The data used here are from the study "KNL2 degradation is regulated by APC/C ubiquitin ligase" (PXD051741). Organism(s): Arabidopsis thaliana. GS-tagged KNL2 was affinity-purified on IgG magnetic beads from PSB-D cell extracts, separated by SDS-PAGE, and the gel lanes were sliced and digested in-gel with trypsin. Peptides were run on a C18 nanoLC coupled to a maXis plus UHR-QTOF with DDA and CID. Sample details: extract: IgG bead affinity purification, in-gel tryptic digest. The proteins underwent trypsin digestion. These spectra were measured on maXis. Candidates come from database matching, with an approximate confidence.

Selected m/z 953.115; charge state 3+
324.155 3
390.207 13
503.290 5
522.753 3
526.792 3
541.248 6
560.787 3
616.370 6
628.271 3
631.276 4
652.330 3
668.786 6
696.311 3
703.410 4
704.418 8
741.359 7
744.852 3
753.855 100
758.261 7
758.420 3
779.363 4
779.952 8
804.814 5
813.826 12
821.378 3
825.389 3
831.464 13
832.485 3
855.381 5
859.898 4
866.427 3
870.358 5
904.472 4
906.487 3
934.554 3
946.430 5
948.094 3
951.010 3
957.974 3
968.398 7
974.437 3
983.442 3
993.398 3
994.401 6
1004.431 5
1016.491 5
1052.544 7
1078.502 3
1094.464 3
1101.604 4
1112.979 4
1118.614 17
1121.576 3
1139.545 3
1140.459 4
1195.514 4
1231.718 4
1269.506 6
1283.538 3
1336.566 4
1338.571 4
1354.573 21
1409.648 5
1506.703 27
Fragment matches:
390.207: y3
503.290: y4
616.370: y5
631.276: b6
703.410: y6
831.464: y7
993.398: b9
1101.604: y10-17
1118.614: y10
1140.459: b10
1231.718: y11
1269.506: b11
Top hit: PAFDAEM(+15.99)SQFENNEISSIQSLISQR (probable)
Modified residues: oxidation on M7; Elemental formula: C121H189N33O45S; Intensity explained: 19%; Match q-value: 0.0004